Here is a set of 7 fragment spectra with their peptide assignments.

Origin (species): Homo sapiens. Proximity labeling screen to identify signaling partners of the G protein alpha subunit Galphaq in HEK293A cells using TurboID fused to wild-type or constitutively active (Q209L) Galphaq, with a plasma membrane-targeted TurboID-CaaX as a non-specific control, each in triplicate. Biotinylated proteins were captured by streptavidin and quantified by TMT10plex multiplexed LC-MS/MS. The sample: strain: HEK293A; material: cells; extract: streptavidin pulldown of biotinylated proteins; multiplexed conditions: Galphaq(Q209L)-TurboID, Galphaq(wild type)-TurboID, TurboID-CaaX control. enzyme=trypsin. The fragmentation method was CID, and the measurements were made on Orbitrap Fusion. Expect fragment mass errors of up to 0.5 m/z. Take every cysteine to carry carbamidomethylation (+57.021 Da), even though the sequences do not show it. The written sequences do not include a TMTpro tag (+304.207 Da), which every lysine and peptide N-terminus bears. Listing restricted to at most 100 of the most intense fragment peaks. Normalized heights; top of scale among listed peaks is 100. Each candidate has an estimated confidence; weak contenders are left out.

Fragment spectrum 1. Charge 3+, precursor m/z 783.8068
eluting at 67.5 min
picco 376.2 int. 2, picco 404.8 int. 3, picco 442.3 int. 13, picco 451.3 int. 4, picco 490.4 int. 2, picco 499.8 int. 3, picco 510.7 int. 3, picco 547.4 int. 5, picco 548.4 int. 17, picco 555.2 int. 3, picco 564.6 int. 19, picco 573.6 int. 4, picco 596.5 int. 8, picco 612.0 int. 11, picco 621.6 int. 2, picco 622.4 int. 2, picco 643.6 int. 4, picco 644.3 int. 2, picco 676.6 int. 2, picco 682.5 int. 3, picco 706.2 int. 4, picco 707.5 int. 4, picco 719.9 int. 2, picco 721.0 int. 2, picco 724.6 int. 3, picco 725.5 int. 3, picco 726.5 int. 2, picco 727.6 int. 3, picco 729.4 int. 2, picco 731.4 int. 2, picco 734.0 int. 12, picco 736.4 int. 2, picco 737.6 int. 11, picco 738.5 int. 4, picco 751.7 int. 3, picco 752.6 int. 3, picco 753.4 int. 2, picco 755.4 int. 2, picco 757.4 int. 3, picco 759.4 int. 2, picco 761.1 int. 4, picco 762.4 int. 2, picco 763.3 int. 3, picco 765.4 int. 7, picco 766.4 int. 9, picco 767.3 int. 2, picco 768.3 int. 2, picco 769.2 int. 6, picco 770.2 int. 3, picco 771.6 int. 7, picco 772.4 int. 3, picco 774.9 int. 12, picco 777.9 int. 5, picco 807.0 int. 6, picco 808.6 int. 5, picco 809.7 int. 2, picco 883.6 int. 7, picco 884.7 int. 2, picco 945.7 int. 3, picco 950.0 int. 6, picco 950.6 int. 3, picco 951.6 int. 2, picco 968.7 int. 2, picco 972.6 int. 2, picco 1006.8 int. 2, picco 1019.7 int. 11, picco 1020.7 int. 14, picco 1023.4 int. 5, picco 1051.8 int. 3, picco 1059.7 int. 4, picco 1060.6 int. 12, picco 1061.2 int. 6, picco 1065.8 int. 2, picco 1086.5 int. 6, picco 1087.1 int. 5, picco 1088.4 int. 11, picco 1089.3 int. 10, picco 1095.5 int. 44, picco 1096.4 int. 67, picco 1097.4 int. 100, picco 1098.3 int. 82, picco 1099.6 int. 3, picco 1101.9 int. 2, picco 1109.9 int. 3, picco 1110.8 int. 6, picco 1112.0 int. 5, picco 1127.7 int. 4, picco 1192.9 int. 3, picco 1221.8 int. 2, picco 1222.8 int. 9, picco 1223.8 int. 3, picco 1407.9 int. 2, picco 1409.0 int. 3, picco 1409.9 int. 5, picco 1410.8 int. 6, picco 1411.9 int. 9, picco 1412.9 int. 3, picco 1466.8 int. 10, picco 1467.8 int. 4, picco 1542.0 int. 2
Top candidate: KAPTTDEDKK - 99%
Modified residues: only the fixed ones; Calculated mass: 2348.4058 Da; Intensity explained: 19%; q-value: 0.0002
Fragment assignments: {"y1": 451.3, "y2": 883.6, "y2^2": 442.3, "y4": 1127.7, "y4^2": 564.6, "y8": 1542.0, "y8^2": 771.6, "y9^2": 807.0, "b1": 737.6, "b2": 808.6, "b4": 1006.8, "b6": 1222.8, "b6^2": 612.0, "b7^2": 676.6, "b8": 1466.8, "b8^2": 734.0, "b1 13C": 738.5, "b2 13C": 809.7, "y2 13C": 884.7, "b6 13C": 1223.8, "b8 13C": 1467.8}

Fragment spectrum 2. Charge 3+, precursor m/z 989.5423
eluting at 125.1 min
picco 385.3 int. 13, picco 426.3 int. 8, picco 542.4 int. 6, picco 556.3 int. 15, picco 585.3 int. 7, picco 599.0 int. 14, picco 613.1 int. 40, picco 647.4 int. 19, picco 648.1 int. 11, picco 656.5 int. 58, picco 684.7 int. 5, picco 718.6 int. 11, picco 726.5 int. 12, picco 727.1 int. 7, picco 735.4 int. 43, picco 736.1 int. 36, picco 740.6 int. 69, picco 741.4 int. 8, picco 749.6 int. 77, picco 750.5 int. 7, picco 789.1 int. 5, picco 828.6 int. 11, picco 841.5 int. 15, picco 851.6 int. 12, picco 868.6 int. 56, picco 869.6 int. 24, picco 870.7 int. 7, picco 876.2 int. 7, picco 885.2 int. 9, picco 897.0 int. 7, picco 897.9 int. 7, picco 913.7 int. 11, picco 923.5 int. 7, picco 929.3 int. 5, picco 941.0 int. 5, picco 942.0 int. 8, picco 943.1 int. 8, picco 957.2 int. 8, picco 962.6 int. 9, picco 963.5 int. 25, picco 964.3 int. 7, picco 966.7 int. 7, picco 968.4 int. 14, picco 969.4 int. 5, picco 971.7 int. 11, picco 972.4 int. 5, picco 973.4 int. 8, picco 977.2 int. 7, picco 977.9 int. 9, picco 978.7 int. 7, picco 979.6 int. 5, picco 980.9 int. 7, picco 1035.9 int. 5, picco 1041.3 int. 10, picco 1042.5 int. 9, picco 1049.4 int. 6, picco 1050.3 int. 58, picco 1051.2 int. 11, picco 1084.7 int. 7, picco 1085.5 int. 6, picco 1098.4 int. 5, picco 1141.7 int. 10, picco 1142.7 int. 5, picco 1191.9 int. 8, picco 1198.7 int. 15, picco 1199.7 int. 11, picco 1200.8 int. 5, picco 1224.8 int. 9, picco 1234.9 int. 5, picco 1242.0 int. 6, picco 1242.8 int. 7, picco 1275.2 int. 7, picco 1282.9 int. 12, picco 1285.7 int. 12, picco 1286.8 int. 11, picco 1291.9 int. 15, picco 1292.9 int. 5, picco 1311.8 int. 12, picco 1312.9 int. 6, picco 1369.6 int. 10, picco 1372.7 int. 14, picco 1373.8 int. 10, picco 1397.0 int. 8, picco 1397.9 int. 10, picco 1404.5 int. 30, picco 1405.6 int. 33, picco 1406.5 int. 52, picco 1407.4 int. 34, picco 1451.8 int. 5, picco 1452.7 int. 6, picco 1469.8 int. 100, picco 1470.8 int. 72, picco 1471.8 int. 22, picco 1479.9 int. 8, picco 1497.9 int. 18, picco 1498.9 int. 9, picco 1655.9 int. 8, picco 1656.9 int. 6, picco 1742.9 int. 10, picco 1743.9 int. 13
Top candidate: NKPYISWPSSGGSEPSVTVPLR - 99%
Modified residues: only the fixed ones; Calculated mass: 2965.6159 Da; Intensity explained: 58%; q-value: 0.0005; Organism: Homo sapiens
Fragment assignments: {"y3": 385.3, "y5": 585.3, "y8": 868.6, "y10": 1084.7, "y11": 1141.7, "y12": 1198.7, "y13": 1285.7, "y14": 1372.7, "y15": 1469.8, "y15^2": 735.4, "y16": 1655.9, "y16^2": 828.6, "y17": 1742.9, "b2": 851.6, "b2^2": 426.3, "b4^2": 556.3, "b5": 1224.8, "b5^2": 613.1, "b6": 1311.8, "b6^2": 656.5, "b7": 1497.9, "b7^2": 749.6, "b9^2": 841.5, "b10^2": 885.2, "b11^2": 913.7, "b12^2": 942.0, "b14^2": 1050.3, "b17^2": 1191.9, "b19^2": 1291.9, "b21^2": 1397.0, "y15-H2O": 1451.8, "y15-H2O^2": 726.5, "b7-H2O": 1479.9, "b14-H2O^2": 1041.3, "b19-H2O^2": 1282.9, "y8 13C": 869.6, "y10 13C": 1085.5, "y11 13C": 1142.7, "y12 13C": 1199.7, "y13 13C": 1286.8, "b6 13C": 1312.9, "y14 13C": 1373.8, "y15 13C": 1470.8, "b7 13C": 1498.9, "y16 13C": 1656.9, "y17 13C": 1743.9}

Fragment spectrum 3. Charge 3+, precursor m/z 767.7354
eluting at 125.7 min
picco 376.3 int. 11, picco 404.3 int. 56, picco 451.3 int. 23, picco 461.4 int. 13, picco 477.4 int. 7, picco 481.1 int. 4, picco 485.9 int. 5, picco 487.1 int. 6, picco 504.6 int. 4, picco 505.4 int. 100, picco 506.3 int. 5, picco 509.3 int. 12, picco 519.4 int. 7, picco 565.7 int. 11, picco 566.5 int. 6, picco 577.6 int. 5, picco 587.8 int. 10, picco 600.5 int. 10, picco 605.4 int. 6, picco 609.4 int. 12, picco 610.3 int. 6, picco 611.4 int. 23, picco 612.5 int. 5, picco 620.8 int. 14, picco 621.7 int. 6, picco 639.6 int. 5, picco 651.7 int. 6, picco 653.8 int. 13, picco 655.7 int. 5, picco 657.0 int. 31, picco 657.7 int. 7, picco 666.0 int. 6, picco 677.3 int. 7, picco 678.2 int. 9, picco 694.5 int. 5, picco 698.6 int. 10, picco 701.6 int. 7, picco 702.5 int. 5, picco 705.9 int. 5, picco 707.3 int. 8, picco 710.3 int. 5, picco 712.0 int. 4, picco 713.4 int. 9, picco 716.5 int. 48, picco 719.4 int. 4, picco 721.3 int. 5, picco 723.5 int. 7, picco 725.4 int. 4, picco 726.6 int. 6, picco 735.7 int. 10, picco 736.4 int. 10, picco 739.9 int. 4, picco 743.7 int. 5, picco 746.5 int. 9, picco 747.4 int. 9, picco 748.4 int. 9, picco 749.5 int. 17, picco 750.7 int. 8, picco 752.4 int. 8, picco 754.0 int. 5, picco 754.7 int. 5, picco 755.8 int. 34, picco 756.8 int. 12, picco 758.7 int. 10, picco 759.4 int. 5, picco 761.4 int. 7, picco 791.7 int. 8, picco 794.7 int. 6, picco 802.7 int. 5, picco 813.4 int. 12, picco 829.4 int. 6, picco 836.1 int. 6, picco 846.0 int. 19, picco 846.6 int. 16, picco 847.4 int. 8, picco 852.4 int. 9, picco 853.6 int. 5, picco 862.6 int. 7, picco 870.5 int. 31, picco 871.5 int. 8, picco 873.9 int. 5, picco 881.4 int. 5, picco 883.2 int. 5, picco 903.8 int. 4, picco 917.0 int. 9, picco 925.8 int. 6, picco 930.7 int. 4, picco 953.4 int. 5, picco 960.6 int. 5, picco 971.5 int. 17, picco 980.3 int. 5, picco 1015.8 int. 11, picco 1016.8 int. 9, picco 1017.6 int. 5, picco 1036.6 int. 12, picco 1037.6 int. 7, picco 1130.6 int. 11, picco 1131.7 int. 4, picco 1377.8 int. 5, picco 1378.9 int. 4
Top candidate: NSPEDLGLSLTGDSCK - 90%
Modified residues: only the fixed ones; Calculated mass: 2300.1815 Da; Intensity explained: 30%; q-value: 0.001; Organism: Homo sapiens
Fragment assignments: {"y1": 451.3, "y2": 611.4, "y4": 813.4, "y5": 870.5, "y6": 971.5, "b6": 960.6, "b7^2": 509.3, "b8": 1130.6, "b8^2": 565.7, "b9^2": 609.4, "b11^2": 716.5, "b14^2": 846.0, "y5-H2O": 852.4, "y6-H2O": 953.4, "b5-H2O": 829.4, "b9-H2O^2": 600.5, "b10-H2O^2": 657.0, "b15-H2O^2": 917.0, "y2 13C": 612.5, "y5-H2O 13C": 853.6, "y5 13C": 871.5, "b8 13C": 1131.7}

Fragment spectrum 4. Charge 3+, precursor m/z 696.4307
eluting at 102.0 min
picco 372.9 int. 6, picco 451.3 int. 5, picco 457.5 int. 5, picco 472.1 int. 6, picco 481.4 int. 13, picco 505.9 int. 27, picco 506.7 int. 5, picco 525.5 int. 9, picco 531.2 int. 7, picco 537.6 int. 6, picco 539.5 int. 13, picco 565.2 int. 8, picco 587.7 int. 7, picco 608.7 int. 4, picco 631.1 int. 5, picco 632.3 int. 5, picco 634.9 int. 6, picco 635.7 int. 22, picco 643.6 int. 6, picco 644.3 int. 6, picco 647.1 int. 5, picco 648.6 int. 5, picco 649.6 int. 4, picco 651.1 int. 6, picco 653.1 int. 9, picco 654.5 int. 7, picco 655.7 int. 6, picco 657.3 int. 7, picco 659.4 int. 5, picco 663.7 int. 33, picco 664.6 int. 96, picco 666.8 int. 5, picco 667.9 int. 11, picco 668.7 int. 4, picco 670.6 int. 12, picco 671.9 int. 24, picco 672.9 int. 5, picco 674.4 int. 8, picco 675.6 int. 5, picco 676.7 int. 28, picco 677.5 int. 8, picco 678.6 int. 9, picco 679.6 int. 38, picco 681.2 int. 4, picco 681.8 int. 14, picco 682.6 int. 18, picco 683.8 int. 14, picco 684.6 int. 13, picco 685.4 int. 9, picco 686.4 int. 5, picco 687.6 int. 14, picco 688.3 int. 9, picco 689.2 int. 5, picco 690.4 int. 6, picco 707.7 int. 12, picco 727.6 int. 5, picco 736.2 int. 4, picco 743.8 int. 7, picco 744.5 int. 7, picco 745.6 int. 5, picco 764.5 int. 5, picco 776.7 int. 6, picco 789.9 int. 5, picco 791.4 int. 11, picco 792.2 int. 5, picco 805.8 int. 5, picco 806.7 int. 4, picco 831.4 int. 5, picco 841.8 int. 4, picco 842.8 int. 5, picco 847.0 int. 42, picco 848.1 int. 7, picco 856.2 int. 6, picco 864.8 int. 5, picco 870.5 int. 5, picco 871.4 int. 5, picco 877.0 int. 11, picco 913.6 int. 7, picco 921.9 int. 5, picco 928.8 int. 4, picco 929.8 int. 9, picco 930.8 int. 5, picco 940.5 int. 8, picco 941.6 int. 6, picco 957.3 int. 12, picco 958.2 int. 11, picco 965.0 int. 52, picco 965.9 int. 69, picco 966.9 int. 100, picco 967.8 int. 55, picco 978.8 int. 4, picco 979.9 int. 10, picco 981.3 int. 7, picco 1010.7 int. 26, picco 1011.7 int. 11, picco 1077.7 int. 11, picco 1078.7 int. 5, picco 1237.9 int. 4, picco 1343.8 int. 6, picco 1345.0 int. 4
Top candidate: GLLRPHVPPAAITTLAR - 99%
Modified residues: only the fixed ones; Calculated mass: 2086.2700 Da; Intensity explained: 14%; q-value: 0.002; Organism: Homo sapiens
Fragment assignments: {"y6": 674.4, "y9": 913.6, "y10": 1010.7, "y10^2": 505.9, "y13": 1343.8, "b4": 744.5, "b7": 1077.7, "b7^2": 539.5, "b10^2": 671.9, "b11^2": 707.7, "b16^2": 957.3, "y10 13C": 1011.7, "b7 13C": 1078.7, "y13 13C": 1345.0}

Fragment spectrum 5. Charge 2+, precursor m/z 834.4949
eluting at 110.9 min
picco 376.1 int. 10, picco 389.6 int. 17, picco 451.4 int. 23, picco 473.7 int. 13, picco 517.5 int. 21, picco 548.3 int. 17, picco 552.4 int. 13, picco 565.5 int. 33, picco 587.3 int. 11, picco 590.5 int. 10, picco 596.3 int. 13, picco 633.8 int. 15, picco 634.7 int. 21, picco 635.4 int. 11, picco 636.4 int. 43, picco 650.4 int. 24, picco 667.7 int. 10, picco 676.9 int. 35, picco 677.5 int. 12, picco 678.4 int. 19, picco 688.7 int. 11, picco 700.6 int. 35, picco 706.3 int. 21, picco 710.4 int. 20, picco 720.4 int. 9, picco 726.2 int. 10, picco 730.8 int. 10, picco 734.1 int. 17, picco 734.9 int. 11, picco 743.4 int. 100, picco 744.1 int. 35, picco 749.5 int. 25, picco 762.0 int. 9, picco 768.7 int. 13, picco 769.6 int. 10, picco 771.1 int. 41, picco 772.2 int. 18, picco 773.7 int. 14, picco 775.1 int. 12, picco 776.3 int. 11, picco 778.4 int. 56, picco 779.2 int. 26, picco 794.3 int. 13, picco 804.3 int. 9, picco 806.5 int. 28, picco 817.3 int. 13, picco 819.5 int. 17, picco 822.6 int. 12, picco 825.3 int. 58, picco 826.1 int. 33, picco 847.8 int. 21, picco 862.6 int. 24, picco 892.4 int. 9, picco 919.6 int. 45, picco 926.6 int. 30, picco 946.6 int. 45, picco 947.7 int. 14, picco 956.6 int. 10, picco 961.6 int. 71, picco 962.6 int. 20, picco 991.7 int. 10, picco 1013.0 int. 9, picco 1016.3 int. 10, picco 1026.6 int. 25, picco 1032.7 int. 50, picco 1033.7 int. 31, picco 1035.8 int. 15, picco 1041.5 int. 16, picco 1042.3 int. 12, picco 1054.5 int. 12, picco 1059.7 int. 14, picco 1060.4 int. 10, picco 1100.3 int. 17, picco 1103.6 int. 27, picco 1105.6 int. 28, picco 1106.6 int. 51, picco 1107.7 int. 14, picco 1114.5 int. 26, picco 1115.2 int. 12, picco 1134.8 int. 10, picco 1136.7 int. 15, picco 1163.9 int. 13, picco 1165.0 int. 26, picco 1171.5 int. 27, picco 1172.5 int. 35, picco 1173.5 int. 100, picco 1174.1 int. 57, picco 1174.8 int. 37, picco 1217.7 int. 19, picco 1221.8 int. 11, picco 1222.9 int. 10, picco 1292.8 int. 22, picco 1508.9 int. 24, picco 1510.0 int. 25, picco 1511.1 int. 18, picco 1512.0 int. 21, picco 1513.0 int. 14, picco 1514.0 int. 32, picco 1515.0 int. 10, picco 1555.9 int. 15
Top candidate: AATEELLANK - 99%
Modified residues: only the fixed ones; Calculated mass: 1666.9751 Da; Intensity explained: 21%; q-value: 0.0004; Organism: Homo sapiens
Fragment assignments: {"y1": 451.4, "y2": 565.5, "y3": 636.4, "y4": 749.5, "y5": 862.6, "y6": 991.7, "y8": 1221.8, "y9": 1292.8, "b4": 677.5, "b5": 806.5, "b6": 919.6, "b7": 1032.7, "b8": 1103.6, "b9": 1217.7, "precursor-H2O^2": 825.3, "b7 13C": 1033.7, "y8 13C": 1222.9}

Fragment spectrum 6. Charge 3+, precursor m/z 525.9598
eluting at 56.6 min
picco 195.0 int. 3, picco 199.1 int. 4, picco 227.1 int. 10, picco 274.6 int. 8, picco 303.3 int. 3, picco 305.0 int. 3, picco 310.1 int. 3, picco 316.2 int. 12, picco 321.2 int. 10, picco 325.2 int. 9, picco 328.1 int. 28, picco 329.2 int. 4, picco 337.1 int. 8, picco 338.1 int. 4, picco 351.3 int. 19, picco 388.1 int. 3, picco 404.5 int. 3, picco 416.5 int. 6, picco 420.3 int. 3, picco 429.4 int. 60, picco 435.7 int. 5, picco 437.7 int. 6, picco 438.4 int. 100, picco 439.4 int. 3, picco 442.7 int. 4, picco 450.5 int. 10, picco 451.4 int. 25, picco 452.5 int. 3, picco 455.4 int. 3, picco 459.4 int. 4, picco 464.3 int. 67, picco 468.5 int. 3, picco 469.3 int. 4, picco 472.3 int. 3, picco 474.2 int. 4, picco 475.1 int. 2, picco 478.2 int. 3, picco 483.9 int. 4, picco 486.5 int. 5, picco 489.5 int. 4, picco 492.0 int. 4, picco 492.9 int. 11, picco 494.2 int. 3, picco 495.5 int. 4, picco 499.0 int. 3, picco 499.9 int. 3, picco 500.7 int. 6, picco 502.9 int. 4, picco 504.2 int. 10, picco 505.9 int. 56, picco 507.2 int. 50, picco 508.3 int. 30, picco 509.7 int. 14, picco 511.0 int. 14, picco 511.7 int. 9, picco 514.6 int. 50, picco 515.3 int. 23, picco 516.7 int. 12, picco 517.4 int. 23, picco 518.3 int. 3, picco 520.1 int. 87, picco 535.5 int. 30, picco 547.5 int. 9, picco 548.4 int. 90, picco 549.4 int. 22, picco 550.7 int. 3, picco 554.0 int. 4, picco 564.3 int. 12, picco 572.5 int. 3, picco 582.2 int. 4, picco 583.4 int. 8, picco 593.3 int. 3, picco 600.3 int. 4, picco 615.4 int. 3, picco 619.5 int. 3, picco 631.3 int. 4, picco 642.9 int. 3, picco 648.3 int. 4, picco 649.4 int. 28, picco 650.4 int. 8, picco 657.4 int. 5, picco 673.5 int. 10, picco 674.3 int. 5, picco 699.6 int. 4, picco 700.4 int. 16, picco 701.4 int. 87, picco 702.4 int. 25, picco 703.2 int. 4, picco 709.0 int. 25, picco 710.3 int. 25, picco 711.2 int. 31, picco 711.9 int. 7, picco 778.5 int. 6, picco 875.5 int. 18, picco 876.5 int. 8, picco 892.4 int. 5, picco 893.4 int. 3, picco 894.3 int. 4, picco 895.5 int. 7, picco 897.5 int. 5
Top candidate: SDGHPETPK - 99%
Modified residues: only the fixed ones; Calculated mass: 1574.8550 Da; Intensity explained: 60%; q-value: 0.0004; Organism: Homo sapiens
Fragment assignments: {"y1": 451.4, "y2": 548.4, "y3": 649.4, "y4": 778.5, "y5": 875.5, "y5^2": 438.4, "y7^2": 535.5, "b3": 564.3, "b4": 701.4, "b4^2": 351.3, "b6^2": 464.3, "b7^2": 514.6, "y5-H2O^2": 429.4, "b7-H2O^2": 505.9, "b2 or y6^2": 507.2, "precursor-H2O^3": 520.1, "y1 13C": 452.5, "y2 13C": 549.4, "y3 13C": 650.4, "b4 13C": 702.4, "y5 13C": 876.5}

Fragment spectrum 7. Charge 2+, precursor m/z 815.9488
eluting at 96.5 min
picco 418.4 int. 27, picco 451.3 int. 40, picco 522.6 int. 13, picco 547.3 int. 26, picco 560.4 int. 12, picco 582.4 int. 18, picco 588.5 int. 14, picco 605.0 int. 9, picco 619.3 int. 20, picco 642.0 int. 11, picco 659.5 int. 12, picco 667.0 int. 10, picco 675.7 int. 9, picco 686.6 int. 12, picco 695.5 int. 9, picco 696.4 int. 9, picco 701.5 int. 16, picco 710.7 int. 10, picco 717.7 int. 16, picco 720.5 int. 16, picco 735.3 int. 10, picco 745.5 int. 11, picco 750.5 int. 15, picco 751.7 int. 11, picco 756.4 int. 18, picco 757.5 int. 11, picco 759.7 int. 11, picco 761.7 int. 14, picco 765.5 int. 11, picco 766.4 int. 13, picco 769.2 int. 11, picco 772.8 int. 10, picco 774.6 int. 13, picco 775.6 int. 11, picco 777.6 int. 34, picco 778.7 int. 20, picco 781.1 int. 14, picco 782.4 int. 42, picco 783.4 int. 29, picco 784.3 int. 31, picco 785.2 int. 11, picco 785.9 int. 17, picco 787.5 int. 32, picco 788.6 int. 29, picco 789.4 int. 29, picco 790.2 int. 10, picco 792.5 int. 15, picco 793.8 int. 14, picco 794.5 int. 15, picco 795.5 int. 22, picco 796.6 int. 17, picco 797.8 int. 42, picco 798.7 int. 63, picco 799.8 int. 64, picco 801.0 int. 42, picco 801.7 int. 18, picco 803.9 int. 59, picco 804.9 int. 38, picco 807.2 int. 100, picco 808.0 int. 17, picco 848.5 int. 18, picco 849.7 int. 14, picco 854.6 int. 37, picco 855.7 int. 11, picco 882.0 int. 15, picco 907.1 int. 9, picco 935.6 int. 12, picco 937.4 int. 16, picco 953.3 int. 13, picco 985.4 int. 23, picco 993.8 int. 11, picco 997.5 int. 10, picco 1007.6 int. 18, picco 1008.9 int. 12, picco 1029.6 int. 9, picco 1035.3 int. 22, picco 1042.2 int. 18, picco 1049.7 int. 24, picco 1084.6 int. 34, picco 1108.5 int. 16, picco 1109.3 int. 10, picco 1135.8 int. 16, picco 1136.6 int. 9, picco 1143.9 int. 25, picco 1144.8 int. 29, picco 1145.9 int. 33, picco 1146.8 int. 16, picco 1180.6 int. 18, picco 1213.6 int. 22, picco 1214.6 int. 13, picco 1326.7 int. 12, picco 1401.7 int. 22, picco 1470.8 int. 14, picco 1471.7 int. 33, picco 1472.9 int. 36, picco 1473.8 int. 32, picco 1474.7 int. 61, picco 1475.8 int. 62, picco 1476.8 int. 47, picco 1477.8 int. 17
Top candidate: LETEASNMK - 99%
Modified residues: only the fixed ones; Calculated mass: 1629.8893 Da; Intensity explained: 21%; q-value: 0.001; Organism: Homo sapiens
Fragment assignments: {"y1": 451.3, "y2": 582.4, "y3": 696.4, "y5": 854.6, "y7": 1084.6, "y8": 1213.6, "b1": 418.4, "b2": 547.3, "b4": 777.6, "b5": 848.5, "b6": 935.6, "b7": 1049.7, "b8": 1180.6, "precursor-H2O^2": 807.2, "b4 13C": 778.7, "y5 13C": 855.7, "y8 13C": 1214.6}